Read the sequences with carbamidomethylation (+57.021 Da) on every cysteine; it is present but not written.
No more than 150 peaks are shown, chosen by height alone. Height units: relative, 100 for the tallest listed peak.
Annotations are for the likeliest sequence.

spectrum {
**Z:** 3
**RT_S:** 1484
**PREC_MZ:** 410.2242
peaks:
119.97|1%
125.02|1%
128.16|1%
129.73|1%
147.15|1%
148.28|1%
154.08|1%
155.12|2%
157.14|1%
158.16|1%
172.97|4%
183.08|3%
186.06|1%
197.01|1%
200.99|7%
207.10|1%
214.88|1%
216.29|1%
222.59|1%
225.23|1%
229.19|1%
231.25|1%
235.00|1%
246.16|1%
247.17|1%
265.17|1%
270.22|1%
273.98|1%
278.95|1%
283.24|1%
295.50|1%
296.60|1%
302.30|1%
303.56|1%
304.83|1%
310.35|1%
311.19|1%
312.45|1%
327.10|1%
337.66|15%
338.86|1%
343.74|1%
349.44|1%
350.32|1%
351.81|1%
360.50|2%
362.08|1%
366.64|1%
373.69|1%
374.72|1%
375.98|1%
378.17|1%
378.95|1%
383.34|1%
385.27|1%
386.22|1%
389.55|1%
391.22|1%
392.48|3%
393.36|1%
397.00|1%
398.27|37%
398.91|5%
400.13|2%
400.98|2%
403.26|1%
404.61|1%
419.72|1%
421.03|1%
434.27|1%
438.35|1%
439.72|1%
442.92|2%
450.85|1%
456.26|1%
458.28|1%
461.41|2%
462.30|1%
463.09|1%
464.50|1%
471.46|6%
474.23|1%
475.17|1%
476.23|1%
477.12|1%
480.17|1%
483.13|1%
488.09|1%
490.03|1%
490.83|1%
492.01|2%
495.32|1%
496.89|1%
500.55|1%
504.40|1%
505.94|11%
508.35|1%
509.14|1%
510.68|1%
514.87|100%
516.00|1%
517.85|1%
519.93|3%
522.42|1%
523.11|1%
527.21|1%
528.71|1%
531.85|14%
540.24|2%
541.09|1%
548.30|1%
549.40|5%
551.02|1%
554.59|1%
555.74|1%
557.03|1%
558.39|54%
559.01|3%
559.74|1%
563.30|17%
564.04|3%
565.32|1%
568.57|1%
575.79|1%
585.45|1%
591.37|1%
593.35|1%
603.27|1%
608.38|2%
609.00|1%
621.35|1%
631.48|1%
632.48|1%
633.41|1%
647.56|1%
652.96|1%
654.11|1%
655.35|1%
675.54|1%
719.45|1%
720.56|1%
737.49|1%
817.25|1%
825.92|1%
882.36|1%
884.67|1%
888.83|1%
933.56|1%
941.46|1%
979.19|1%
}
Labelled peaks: b2-H2O 183.08, b2 200.99, y9-H2O+++ 337.66, y8++ 471.46, y9-H2O++ 505.94, y9++ 514.87, y10-H2O++ 549.40, y10++ 558.39, y5 608.38
Leading candidate: LSSGFEFSKVK, probability 99%
Molecular formula: C57H89N13O17; Calculated monoisotopic mass: 1227.6499 Da; Mass error: +0.7 ppm; Bond coverage: 4 of 10; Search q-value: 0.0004; From protein: Copper amine oxidase-like N-terminal domain-containing protein (CLNEO_01590, A0A136WHZ4); Precursor neutral mass: 1227.651 Da

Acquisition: The study covers Acetobacterium wieringae and Anaerotignum neopropionicum DSM 3847. The sample: strain: Acetobacterium wieringae strain JM + Anaerotignum neopropionicum DSM 3847; material: cell pellet; treatment: carbon monoxide with 20 mM acetate; medium: basal medium with 1 mM formate, 0.1 g/L yeast extract, 20 mM acetate, CO/N2/CO2 (50:30:20) headspace; time: day 15; extract: SDS lysate, in-gel trypsin digest; fraction: gel slice 1. Peptides were generated by digestion with trypsin. Data were collected with CID fragmentation on LTQ Orbitrap. Expect fragment mass errors of up to 0.5 m/z.